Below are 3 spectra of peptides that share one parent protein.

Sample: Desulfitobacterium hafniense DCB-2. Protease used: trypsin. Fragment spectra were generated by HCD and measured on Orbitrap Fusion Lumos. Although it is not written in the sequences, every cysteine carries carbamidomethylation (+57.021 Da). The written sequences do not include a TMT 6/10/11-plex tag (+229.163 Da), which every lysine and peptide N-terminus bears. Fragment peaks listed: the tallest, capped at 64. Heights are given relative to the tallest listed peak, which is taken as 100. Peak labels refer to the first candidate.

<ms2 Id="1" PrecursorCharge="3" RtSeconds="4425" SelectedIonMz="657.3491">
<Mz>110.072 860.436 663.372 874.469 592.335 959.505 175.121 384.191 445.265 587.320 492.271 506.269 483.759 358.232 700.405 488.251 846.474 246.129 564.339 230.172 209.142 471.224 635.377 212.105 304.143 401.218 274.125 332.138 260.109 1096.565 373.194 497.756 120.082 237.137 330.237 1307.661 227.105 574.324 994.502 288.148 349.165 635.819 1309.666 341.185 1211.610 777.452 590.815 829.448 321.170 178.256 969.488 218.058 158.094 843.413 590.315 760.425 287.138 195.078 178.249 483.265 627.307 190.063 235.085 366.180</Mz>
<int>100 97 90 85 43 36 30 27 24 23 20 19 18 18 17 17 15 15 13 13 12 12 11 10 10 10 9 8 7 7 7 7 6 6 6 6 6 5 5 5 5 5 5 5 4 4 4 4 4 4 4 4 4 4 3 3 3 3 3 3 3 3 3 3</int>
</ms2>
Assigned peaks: y1 (175.121) | y3 (401.218) | y4 (488.251) | y5 (587.320) | y6 (700.405) | y7 (860.436) | y8 (959.505) | y9 (1096.565) | y11 (1307.661) | b1 (358.232) | b2 (445.265) | b3 (592.335) | b4 (663.372) | b5 (760.425) | b6 (874.469) | b7++ (506.269) | b9++ (635.819) | y1-NH3 (158.094) | y2-NH3 (287.138) | y3-NH3 (384.191) | y4-NH3 (471.224) | y7-NH3 (843.413) | b3-H2O (574.324) | b7-NH3 (994.502) | b7-NH3++ (497.756) | b9-NH3++ (627.307) | a1 (330.237) | a3 (564.339) | a4 (635.377) | a6 (846.474) | int(HV-CO) (209.142) | int(PN) (212.105) | int(PE) (227.105) | int(HV) (237.137) | int(CI-CO) (246.129) | int(VC) (260.109) | int(CI) (274.125) | int(PNH) (349.165) | int(VCI) (373.194) | imm. H (110.072) | imm. F (120.082) | whole tag (230.172)
Top candidate: QSFAPNHVCIVSPER
Confidence: 0.99
Also possible: none close

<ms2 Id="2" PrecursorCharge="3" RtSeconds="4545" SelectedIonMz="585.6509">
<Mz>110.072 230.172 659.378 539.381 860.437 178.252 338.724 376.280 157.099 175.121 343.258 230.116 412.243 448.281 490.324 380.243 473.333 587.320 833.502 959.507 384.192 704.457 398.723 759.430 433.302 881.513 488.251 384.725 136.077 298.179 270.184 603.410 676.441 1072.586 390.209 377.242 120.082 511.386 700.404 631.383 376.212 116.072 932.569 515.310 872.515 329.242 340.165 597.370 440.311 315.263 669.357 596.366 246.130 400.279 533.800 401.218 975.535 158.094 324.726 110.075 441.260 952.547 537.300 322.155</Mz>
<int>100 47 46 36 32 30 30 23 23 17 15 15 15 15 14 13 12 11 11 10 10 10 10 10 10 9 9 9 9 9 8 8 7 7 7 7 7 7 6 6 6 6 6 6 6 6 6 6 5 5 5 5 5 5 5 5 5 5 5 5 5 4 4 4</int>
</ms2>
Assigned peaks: y1 (175.121) | y3 (401.218) | y4 (488.251) | y5 (587.320) | y6 (700.404) | y7 (860.437) | y8 (959.507) | b1 (377.242) | b2 (448.281) | b4 (659.378) | b5++ (398.723) | y1-NH3 (158.094) | y3-NH3 (384.192) | b5-NH3++ (390.209) | b10-NH3++ (669.357) | a4 (631.383) | imm. H (110.072) | imm. F (120.082) | whole tag (230.172)
Top candidate: FAPNHVCIVSPER
Confidence: 0.99
Also possible: none close

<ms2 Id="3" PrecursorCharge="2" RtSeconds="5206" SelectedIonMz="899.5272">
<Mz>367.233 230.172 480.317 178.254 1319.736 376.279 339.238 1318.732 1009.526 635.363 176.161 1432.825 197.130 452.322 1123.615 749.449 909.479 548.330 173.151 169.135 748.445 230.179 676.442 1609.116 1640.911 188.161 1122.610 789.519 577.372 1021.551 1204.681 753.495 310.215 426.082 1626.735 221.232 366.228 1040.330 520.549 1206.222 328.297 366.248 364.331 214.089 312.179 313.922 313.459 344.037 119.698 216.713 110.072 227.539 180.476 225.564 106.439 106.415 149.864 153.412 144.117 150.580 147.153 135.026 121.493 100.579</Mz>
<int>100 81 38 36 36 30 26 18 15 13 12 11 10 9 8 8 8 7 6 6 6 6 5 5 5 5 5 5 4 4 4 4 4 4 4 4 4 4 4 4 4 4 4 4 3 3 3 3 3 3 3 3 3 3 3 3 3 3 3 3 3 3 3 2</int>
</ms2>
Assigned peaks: y1 (376.279) | y3 (548.330) | y4 (635.363) | y5 (748.445) | y7 (1009.526) | y8 (1122.610) | y10 (1318.732) | b1 (367.233) | b2 (480.317) | b3 (577.372) | b4 (676.442) | b5 (789.519) | a1 (339.238) | a2 (452.322) | int(PV-CO) (169.135) | int(PV) (197.130) | int(LPV) (310.215) | imm. H (110.072) | whole tag (230.172)
Top candidate: HLPVITCLSGDK
Confidence: 0.99
Also possible: none close

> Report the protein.
CO-methylating acetyl-CoA synthase (Dhaf_2797, B8FXA2).

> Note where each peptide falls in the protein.
HLPVITCLSGDK (61-72), QSFAPNHVCIVSPER (507-521), FAPNHVCIVSPER (509-521).

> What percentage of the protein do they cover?
Of the 726 residues in the protein, the peptides cover 27, or 4%.